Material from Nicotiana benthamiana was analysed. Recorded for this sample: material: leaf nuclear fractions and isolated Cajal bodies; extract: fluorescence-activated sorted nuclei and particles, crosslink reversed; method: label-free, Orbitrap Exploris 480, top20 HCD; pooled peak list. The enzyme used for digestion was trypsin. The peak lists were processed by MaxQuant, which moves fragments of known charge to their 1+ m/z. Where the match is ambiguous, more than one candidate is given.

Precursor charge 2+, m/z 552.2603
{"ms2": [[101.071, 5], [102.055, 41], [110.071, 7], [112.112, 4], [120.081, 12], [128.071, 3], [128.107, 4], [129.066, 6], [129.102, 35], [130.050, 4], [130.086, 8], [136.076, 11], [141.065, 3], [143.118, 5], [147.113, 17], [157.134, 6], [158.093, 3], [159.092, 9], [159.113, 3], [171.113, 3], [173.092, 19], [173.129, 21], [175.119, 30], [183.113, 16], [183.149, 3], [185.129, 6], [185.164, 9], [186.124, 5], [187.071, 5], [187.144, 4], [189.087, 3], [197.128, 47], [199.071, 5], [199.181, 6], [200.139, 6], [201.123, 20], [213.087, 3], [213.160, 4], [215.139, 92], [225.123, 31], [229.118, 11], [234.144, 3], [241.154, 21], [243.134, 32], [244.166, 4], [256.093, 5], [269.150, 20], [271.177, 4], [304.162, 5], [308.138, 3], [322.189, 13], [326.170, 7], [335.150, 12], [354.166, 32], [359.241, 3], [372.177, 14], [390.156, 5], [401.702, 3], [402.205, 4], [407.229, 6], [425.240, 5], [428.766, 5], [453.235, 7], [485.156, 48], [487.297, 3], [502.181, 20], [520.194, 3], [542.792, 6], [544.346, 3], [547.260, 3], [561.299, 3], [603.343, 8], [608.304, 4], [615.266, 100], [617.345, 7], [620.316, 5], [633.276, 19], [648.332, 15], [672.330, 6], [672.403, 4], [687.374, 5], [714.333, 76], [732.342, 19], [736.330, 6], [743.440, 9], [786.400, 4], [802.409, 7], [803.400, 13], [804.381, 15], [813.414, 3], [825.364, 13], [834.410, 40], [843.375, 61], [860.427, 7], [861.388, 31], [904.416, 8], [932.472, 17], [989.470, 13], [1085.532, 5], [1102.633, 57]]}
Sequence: ELENQWER
Confidence: good, 85%
Elemental formula: C47H70N14O17
Monoisotopic mass: 1102.5043 Da
Precursor mass error: +1.5 ppm
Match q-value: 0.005
Precursor neutral mass: 1102.506 Da
Residues the ladder does not order: E1-L2, N4-W6
Interpreted peaks:
- Imm-Q, 101.071
- a1+, 102.055
- y1-NH3+, 158.093
- Imm-W, 159.092
- y1+, 175.119
- a2+, 215.139
- b2-H2O+, 225.123
- b2+, 243.134
- y2+, 304.162
- b3-H2O+, 354.166
- b3+, 372.177
- y5-H2O+, 714.333
- y5+, 732.342
- y6-H2O+, 843.375
- y6+, 861.388